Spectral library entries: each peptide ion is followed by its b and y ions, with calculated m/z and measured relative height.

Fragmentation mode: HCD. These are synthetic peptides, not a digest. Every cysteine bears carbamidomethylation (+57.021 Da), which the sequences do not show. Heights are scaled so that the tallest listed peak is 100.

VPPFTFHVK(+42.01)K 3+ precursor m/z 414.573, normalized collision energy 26
147.113 4.6 y1, 197.128 13.8 b2, 277.176 2.3 y4++
317.218 10.3 y2, 401.235 3.4 y6++, 416.287 11.5 y3
474.769 9.2 y7++, 523.295 100.0 y8++, 553.346 9.2 y4
571.821 40.2 y9++, 700.414 8.0 y5, 801.462 24.1 y6
826.425 2.3 b7, 948.530 12.6 y7, 1045.583 2.3 y8

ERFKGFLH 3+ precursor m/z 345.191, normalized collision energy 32
156.077 100.0 y1, 208.618 2.0 y3++, 269.161 20.0 y2
286.151 29.0 b2, 309.672 3.0 b5++, 416.229 5.0 y3
433.219 5.0 b3, 473.251 11.0 y4, 561.314 3.0 b4
618.336 3.0 b5

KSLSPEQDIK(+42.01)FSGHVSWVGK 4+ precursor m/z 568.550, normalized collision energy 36
147.113 63.3 y1, 204.134 100.0 y2, 216.134 8.9 b2
303.203 26.7 y3, 329.218 10.0 b3, 406.724 8.9 y7++
416.250 83.3 b4, 435.235 7.8 y8++, 478.751 18.9 y9++
489.282 10.0 y4, 513.303 18.9 b5, 552.285 32.2 y10++
576.314 42.2 y5, 637.338 58.9 y11++, 642.346 47.8 b6
675.382 24.4 y6, 869.463 26.7 y8, 885.431 51.1 b8
956.495 60.0 y9, 1103.563 32.2 y10

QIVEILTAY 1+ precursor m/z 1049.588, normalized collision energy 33
242.150 51.0 b2, 341.218 30.0 b3, 470.261 100.0 b4
583.345 44.0 b5

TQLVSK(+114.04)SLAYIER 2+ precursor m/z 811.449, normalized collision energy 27
175.119 7.0 y1, 230.114 73.0 b2, 304.162 10.0 y2
343.198 64.0 b3, 417.246 15.0 y3, 442.266 19.0 b4
529.298 3.0 b5, 547.304 2.0 y8++, 580.309 21.0 y4
590.820 11.0 y9++, 640.354 7.0 y10++, 651.346 25.0 y5
696.896 24.0 y11++, 760.925 3.0 y12++, 764.430 14.0 y6
771.436 8.0 b6, 851.462 46.0 y7, 858.468 2.0 b7
971.552 4.0 b8, 1042.589 5.0 b9, 1093.600 21.0 y8
1180.632 100.0 y9, 1205.652 3.0 b10, 1279.700 50.0 y10
1318.737 3.0 b11, 1392.785 31.0 y11, 1447.779 1.0 b12

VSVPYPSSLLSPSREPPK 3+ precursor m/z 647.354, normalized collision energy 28
187.108 10.0 b2, 341.218 9.0 y3, 605.843 1.0 y11++
649.359 2.0 y12++, 697.886 80.0 y13++, 779.417 12.0 y14++
810.447 8.0 y7, 827.944 100.0 y15++, 877.478 7.0 y16++
897.479 8.0 y8, 920.994 6.0 y17++, 1010.563 4.0 y9
1123.647 1.0 y10, 1210.679 1.0 y11, 1394.764 5.0 y13

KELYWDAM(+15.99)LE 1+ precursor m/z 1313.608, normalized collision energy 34
258.145 29.0 b2, 261.145 6.0 y2, 371.229 38.0 b3
408.180 18.0 y3, 479.217 6.0 y4, 534.292 51.0 b4
720.372 75.0 b5, 780.323 15.0 y6, 835.398 100.0 b6
906.436 53.0 b7, 1053.471 23.0 b8, 1166.555 17.0 b9

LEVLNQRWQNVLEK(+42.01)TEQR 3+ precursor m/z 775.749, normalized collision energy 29
175.119 7.0 y1, 243.134 100.0 b2, 303.178 14.0 y2
342.202 33.0 b3, 352.190 2.0 y5++, 432.220 6.0 y3
455.286 4.0 b4, 473.254 6.0 y7++, 520.288 8.0 b8++
533.268 20.0 y4, 569.329 1.0 b5, 584.317 6.0 b9++
641.339 23.0 b10++, 690.873 16.0 b11++, 703.373 31.0 y5
814.929 13.0 y12++, 832.416 55.0 y6, 853.489 7.0 b7
878.958 18.0 y13++, 935.980 69.0 y14++, 945.500 71.0 y7
947.513 4.0 b15++, 992.522 80.0 y15++, 1039.568 14.0 b8
1042.056 86.0 y16++, 1044.568 11.0 y8, 1106.577 19.0 y17++
1158.611 15.0 y9, 1167.627 6.0 b9, 1281.670 6.0 b10
1286.670 4.0 y10, 1380.738 4.0 b11

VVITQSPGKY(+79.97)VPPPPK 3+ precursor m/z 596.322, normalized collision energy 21
199.144 21.0 b2, 268.166 3.0 y5++, 312.228 2.0 b3
341.218 1.0 y3, 438.271 2.0 y4, 535.324 26.0 y5
577.286 17.0 b10++, 580.299 1.0 y10++, 623.815 3.0 y11++
626.820 5.0 b11++, 687.844 1.0 y12++, 738.368 19.0 y13++
794.910 100.0 y14++, 844.445 7.0 y15++, 1153.565 4.0 b10
1252.634 1.0 b11

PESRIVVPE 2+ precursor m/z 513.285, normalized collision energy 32
148.060 1.0 y1, 227.103 3.0 b2, 245.113 100.0 y2
292.164 2.0 b5++, 341.698 13.0 b6++, 344.182 3.0 y3
391.232 6.0 b7++, 439.758 2.0 b8++, 470.236 2.0 b4
583.320 3.0 b5, 682.388 18.0 b6, 781.457 53.0 b7
799.467 4.0 y7, 928.510 2.0 y8

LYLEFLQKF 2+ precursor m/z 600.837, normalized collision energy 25
166.086 9.0 y1, 277.155 57.0 b2, 294.181 15.0 y2
390.239 10.0 b3, 422.240 8.0 y3, 462.763 5.0 y7++
518.297 3.0 b8++, 519.281 6.0 b4, 535.324 9.0 y4
544.295 5.0 y8++, 666.350 9.0 b5, 682.392 20.0 y5
779.434 7.0 b6, 811.435 35.0 y6, 907.492 11.0 b7
924.519 100.0 y7, 1035.587 3.0 b8, 1087.582 17.0 y8

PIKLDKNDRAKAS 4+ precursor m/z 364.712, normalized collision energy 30
106.050 57.0 y1, 170.123 2.0 b3++, 177.087 17.0 y2
211.144 16.0 b2, 266.664 12.0 y5++, 284.179 12.0 b5++
297.167 3.0 y8+++, 305.182 4.0 y3, 324.177 4.0 y6++
335.509 2.0 y9+++, 339.239 4.0 b3, 348.226 4.0 b6++
360.877 2.0 b9+++, 373.204 4.0 y10+++, 376.219 4.0 y4
381.199 20.0 y7++, 384.556 2.0 b10+++, 415.902 49.0 y11+++
427.254 13.0 b11+++, 445.246 54.0 y8++, 450.933 10.0 b12+++
452.323 4.0 b4, 453.597 48.0 y12+++, 462.761 7.0 b8++
502.760 49.0 y9++, 532.320 9.0 y5, 540.812 2.0 b9++
559.302 100.0 y10++, 567.350 5.0 b5, 576.330 2.0 b10++
623.349 57.0 y11++, 640.378 4.0 b11++, 647.347 8.0 y6
761.390 22.0 y7, 889.485 6.0 y8, 1004.512 7.0 y9
1117.596 3.0 y10

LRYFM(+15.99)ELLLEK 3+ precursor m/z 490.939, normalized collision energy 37
147.113 52.0 y1, 217.132 3.0 b3++, 251.665 1.0 y4++
270.192 30.0 b2, 276.155 58.0 y2, 290.666 3.0 b4++
364.183 8.0 b5++, 389.239 55.0 y3, 428.705 3.0 b6++
433.256 25.0 b3, 485.247 2.0 b7++, 502.324 64.0 y4
580.324 100.0 b4, 615.408 19.0 y5, 727.360 23.0 b5
744.450 11.0 y6, 856.402 45.0 b6, 891.486 2.0 y7
969.486 8.0 b7, 1082.570 3.0 b8